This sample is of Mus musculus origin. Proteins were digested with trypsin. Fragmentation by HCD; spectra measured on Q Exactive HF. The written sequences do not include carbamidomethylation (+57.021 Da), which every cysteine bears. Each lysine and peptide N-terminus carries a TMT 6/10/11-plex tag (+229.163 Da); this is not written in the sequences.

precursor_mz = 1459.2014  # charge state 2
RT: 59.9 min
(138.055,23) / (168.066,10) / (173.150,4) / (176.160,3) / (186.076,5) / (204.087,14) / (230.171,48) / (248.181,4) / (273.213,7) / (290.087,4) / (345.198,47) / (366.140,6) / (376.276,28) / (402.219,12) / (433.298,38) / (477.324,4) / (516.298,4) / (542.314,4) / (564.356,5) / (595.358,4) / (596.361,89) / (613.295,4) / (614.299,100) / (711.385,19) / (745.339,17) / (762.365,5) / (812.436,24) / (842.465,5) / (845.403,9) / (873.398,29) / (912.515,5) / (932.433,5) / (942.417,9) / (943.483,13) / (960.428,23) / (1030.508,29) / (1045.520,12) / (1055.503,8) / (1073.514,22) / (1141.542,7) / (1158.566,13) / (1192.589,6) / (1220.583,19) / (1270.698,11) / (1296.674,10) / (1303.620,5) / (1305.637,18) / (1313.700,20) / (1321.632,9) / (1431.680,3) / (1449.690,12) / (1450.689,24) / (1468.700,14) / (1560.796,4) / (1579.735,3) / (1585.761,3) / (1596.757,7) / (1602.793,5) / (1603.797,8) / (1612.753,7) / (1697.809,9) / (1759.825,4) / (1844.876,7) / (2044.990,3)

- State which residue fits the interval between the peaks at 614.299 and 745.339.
  Gap 131.040: methionine (M), residue mass 131.040.

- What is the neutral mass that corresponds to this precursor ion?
  The value is 2916.388 Da, the product of (m/z − 1.00728) and 2.

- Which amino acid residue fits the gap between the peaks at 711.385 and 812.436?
  The step is 101.051; threonine (T) has residue mass 101.048 and matches it.

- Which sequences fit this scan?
  1) DGPDMQSLFTQYFQSMTDYGK, probability 0.99

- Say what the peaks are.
  intact tag at 230.171; b1 at 345.198; y1 at 376.276; b2 at 402.219; y2 at 433.298; y3 at 596.361; b4 at 614.299; y4 at 711.385; b5 at 745.339; y5 at 812.436; a6 at 845.403; b6 at 873.398; a7 at 932.433; b7-H2O at 942.417; y6 at 943.483; b7 at 960.428; y7 at 1030.508; a8 at 1045.520; b8-H2O at 1055.503; b8 at 1073.514; y8-NH3 at 1141.542; y8 at 1158.566; a9 at 1192.589; b9 at 1220.583; b10-H2O at 1303.620; y9 at 1305.637; b10 at 1321.632; b11-H2O at 1431.680; b11 at 1449.690; precursor-NH3²⁺ at 1450.689; y10 at 1468.700; y11-NH3 at 1579.735; y11 at 1596.757; b12 at 1612.753; y12 at 1697.809; b13 at 1759.825; y13 at 1844.876; y15 at 2044.990

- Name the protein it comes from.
  Apolipoprotein A-II (Apoa2, P09813), residues 26 to 46.

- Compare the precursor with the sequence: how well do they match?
  Theoretical m/z = 1459.1931, thus error = +5.7 ppm.

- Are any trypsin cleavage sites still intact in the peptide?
  No, none.

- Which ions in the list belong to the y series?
  y1, y2, y3, y4, y5, y6, y7, y8, y9, y10, y11, y12, y13 and y15.